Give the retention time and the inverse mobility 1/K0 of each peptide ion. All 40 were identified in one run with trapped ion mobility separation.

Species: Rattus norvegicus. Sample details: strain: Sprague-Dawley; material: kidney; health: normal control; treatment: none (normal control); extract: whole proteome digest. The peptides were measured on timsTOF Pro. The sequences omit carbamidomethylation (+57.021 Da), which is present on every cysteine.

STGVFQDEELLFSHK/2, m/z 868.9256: 61.3 min, 1/K0 1.133
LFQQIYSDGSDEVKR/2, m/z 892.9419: 37.1 min, 1/K0 1.190
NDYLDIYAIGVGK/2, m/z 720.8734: 70.6 min, 1/K0 1.012
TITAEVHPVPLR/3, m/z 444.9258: 34.6 min, 1/K0 0.828
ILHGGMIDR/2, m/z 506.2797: 16.5 min, 1/K0 0.894
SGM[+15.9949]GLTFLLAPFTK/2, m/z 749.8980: 80.9 min, 1/K0 1.033
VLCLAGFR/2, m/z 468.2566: 51.0 min, 1/K0 0.835
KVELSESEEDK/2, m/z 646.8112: 8.9 min, 1/K0 0.961
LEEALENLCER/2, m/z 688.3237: 39.1 min, 1/K0 0.988
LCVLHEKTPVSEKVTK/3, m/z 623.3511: 18.3 min, 1/K0 0.907
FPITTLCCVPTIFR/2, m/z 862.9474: 79.8 min, 1/K0 1.110
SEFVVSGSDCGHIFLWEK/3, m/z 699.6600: 67.8 min, 1/K0 0.906
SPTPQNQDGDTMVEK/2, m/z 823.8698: 13.1 min, 1/K0 1.059
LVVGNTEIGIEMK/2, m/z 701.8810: 58.9 min, 1/K0 1.013
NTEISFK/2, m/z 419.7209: 22.0 min, 1/K0 0.772
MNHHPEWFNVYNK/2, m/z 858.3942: 33.6 min, 1/K0 1.078
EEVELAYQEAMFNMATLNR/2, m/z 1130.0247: 79.4 min, 1/K0 1.278
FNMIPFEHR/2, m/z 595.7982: 49.9 min, 1/K0 0.951
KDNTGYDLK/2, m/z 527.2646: 9.2 min, 1/K0 0.879
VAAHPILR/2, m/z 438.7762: 12.2 min, 1/K0 0.839
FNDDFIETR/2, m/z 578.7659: 41.7 min, 1/K0 0.932
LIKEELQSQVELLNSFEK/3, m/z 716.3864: 71.4 min, 1/K0 0.907
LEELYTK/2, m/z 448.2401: 20.5 min, 1/K0 0.825
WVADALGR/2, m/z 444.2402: 34.7 min, 1/K0 0.807
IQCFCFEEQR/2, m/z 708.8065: 40.0 min, 1/K0 0.996
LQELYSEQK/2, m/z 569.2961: 19.1 min, 1/K0 0.928
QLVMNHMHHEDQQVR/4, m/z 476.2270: 9.1 min, 1/K0 0.830
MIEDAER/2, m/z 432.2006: 9.5 min, 1/K0 0.798
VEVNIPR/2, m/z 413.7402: 28.1 min, 1/K0 0.771
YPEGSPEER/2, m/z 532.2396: 9.2 min, 1/K0 0.854
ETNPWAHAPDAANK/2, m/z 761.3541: 21.3 min, 1/K0 1.032
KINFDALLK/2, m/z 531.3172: 52.0 min, 1/K0 0.886
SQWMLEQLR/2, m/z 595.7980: 56.2 min, 1/K0 0.922
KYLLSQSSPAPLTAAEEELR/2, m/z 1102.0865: 60.6 min, 1/K0 1.305
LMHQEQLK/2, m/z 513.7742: 8.7 min, 1/K0 0.922
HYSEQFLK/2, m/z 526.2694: 18.7 min, 1/K0 0.908
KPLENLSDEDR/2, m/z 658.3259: 13.0 min, 1/K0 0.974
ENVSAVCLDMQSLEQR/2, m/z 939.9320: 58.4 min, 1/K0 1.142
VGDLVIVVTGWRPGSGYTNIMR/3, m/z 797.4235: 78.7 min, 1/K0 1.015
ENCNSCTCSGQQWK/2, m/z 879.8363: 10.6 min, 1/K0 1.090